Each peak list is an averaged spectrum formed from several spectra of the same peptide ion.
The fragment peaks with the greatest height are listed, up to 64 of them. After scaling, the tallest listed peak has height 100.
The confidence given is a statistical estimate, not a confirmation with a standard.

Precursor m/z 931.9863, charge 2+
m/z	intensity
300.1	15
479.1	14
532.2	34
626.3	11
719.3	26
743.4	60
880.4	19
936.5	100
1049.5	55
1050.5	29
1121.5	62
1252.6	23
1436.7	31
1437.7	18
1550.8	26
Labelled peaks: 532.2: y6, 626.3: y13^2, 719.3: y16^2, 743.4: b8, 936.5: y10, 1049.5: y11, 1050.5: y11 13C, 1121.5: b12, 1436.7: y16, 1437.7: y16 13C, 1550.8: y17
Putative peptide: VNVNGGAMALGHPLGATGAR (0.90)
PTMs: none
Chemical formula: C78H131N27O24S
Monoisotopic mass: 1861.9581 Da
Explained intensity: 86%

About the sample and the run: Taxonomy: Zea mays. How were the ions fragmented? By HCD. The fragment scans are low resolution (about ±0.5 m/z).